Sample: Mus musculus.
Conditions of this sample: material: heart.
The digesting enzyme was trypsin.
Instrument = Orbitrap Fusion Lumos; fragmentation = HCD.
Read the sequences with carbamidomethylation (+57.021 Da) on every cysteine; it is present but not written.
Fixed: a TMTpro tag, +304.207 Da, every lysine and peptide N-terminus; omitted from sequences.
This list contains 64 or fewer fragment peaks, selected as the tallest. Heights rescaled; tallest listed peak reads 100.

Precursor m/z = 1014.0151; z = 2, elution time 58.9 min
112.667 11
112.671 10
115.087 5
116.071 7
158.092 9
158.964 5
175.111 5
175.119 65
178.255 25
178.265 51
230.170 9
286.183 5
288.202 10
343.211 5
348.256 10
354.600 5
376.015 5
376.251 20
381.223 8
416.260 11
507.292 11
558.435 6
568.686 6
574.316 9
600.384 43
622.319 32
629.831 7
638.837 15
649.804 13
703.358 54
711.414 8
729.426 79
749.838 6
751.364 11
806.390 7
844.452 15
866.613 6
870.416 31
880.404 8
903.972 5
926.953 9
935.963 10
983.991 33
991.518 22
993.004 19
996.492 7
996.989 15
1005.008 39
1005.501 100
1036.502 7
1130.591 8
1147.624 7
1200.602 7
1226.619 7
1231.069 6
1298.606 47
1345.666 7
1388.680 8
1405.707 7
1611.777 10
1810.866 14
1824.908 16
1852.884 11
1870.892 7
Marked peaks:
175.119  y1
288.202  y2
416.260  y3
600.384  y5
729.426  y6
844.452  y7
991.518  y8
1147.624  y9
574.316  y9^2
638.837  y10^2
1405.707  y11
703.358  y11^2
376.251  b1
507.292  b2
622.319  b3
751.364  b4
880.404  b5
1036.502  b6
1298.606  b8
649.804  b8^2
749.838  b10^2
1611.777  b11
806.390  b11^2
870.416  b12^2
1852.884  b13
926.953  b13^2
158.092  y1-NH3
711.414  y6-H2O
1130.591  y9-NH3
629.831  y10-H2O^2
1388.680  y11-NH3
348.256  a1
1824.908  a13
1005.008  prec-H2O^2
1005.501  prec-NH3^2
Likeliest peptide: AMDEERFDEAIQLR
Posterior probability: 99%
Elemental formula: C80[13C]7H140N22[15N]2O29S
Calculated mass: 2026.0114 Da
Error: +2.1 ppm
Matched intensity: 71%
Backbone bonds with an ion: 13 of 13
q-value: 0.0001
Protein's organism: Mus musculus
Neutral mass: 2026.016 Da